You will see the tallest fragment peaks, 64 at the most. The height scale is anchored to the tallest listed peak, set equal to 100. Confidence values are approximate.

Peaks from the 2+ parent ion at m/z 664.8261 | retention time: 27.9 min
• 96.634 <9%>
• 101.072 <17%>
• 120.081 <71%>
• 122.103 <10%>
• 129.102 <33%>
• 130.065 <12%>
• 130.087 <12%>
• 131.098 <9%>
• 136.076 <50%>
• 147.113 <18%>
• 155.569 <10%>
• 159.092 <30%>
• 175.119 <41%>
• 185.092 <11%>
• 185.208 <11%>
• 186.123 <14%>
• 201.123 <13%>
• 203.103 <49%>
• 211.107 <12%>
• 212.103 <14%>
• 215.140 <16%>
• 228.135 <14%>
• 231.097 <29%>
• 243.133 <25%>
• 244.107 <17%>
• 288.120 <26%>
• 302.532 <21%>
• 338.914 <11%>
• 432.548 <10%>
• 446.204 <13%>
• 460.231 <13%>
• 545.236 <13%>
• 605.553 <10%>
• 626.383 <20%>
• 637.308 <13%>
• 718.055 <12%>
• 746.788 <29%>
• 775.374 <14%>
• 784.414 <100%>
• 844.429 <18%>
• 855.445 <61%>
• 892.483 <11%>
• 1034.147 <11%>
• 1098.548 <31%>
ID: TEGWAPNLGMPR (prob. 99%)
Monoisotopic mass: 1327.6343 Da | Bonds covered: 6 of 11 | Protein match: Inner membrane complex protein 18 (BN1205_050520, A0A0F7UNW4) | Position in protein: 228-239 | Organism: Toxoplasma gondii | Measured neutral mass: 1327.638 Da
Matched peaks:
- y7, 784.414
- y8, 855.445
- a2, 203.103
- y1, 175.119
- y10, 1098.548
- imm W, 159.092
- b2, 231.097
- b3, 288.120
- y4, 460.231
- b5, 545.236

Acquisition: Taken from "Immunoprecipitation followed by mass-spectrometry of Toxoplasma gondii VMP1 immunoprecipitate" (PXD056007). organism=Toxoplasma gondii RH. Recorded for this sample: strain: RH TIR1; material: tachyzoites grown in human foreskin fibroblasts; genotype: VMP1 auxin-inducible degron, HA-tagged; treatment: no auxin (IAA); time: 48 h post-infection; extract: anti-HA immunoprecipitate. Enzyme used for proteolysis: trypsin. Spectra were acquired by HCD fragmentation; the instrument was Q Exactive HF.